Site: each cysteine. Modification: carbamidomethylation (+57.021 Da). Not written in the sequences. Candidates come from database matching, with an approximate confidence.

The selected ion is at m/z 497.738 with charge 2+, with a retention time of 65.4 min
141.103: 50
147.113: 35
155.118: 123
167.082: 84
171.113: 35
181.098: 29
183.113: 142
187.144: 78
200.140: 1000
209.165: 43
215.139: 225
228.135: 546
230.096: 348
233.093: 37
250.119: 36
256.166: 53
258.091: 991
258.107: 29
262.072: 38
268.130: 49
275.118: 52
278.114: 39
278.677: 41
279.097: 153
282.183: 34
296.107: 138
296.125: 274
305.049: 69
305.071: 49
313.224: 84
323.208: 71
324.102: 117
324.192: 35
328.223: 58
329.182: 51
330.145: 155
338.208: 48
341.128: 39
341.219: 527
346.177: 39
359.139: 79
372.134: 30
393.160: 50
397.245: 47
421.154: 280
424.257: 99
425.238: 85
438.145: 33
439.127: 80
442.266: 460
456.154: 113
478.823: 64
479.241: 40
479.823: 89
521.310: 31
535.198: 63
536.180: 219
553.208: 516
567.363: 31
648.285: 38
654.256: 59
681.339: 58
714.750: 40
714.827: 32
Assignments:
296.125 → y2+ +YN
456.154 → y3+ +C
553.208 → y4+ +P
654.256 → y5+ +T
228.135 → b2+ +NL
341.219 → b3+ +L
442.266 → b4+ +T
278.114 → y2-H2O+
279.097 → y2-NH3+
438.145 → y3-H2O+
439.127 → y3-NH3+
535.198 → y4-H2O+
536.180 → y4-NH3+
323.208 → b3-H2O+
324.192 → b3-NH3+
424.257 → b4-H2O+
425.238 → b4-NH3+
521.310 → b5-H2O+
681.339 → b6-H2O+
200.140 → a2+
313.224 → a3+
187.144 → int. LT-CO
215.139 → int. LT
230.096 → int. PC-CO
258.091 → int. PC
296.107 → int. CY-CO
324.102 → int. CY
328.223 → int. LLT
341.128 → int. TPC-H2O
359.139 → int. TPC
421.154 → int. PCY
Likeliest peptide: NLLTPCYN
Confidence: almost certain, 99%
Modifications: only the fixed ones; Calculated monoisotopic mass: 993.4590 Da; Matched intensity: 79%; Bond coverage: 5 of 7; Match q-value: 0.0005; Protein: Beta-hexosaminidase subunit beta (Hexb, P20060); Species: Mus musculus; Termini: one end was not made by the enzyme

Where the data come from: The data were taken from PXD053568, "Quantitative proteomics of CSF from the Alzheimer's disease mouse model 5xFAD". organism=Mus musculus. Experimental condition: material: cerebrospinal fluid. Proteolysis was carried out with trypsin. Acquisition details: instrument Q Exactive HF, fragmentation HCD.